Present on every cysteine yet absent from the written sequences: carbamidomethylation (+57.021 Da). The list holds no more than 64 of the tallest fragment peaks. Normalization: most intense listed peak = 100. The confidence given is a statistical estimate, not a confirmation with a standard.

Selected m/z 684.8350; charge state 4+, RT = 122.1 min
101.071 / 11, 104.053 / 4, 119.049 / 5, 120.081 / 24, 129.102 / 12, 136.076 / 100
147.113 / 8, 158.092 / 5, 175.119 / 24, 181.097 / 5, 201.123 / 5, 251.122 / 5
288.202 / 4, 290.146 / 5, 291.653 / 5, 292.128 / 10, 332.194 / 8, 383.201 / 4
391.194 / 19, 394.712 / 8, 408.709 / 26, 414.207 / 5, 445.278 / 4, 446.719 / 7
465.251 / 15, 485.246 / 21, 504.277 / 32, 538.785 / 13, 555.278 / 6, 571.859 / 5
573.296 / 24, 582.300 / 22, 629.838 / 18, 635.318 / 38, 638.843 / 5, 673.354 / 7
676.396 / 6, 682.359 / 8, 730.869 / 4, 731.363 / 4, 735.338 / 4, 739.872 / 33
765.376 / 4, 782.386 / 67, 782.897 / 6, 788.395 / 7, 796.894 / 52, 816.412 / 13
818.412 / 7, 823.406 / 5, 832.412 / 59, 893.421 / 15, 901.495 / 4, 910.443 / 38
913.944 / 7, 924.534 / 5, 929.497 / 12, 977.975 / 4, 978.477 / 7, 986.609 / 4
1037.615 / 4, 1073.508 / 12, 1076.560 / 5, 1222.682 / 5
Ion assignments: {"immonium Y": 136.076, "y6": 782.386, "b15 2+": 832.412, "b14 2+": 796.894, "y5": 635.318, "y7": 910.443, "b13 2+": 739.872, "y4": 504.277, "b7 2+": 408.709, "y1": 175.119, "immonium F": 120.081, "b10-H2O 2+": 573.296, "b5": 582.300, "b4": 485.246, "y3": 391.194, "b11-H2O 2+": 629.838, "b8 2+": 465.251, "y7-NH3": 893.421, "b9 2+": 538.785, "b7": 816.412, "y8": 1073.508, "b8": 929.497, "immonium Q": 101.071, "int YQ": 292.128, "b12 2+": 682.359, "y7-H2O 2+": 446.719, "b12-H2O 2+": 673.354, "b16 2+": 913.944, "b17 2+ isotope": 978.477, "b15 3+": 555.278, "b9": 1076.560, "b11 2+": 638.843, "b3": 414.207, "y1-NH3": 158.092, "b15-H2O 2+": 823.406, "y2": 290.146, "b5 2+": 291.653, "int SI": 201.123, "b17 2+": 977.975, "b13-NH3 2+": 731.363, "b13-H2O 2+": 730.869, "a8": 901.495, "immonium M": 104.053}
Candidates:
  RQEAPPHIFSISDNAYQFMLTDR [0.99]
PTMs: none
Elemental formula: C121H182N34O37S
Calculated monoisotopic mass: 2735.3126 Da
Intensity explained: 87%
Order not shown by the fragments: R1-E3, P6-H7, S10-I11

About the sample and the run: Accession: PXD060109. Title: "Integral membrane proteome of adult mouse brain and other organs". Species sampled: Mus musculus. Experimental condition: genotype: wild type; material: skeletal muscle; extract: integral membrane fraction (carbonate-extracted); time: adult. Protein digestion was performed with trypsin.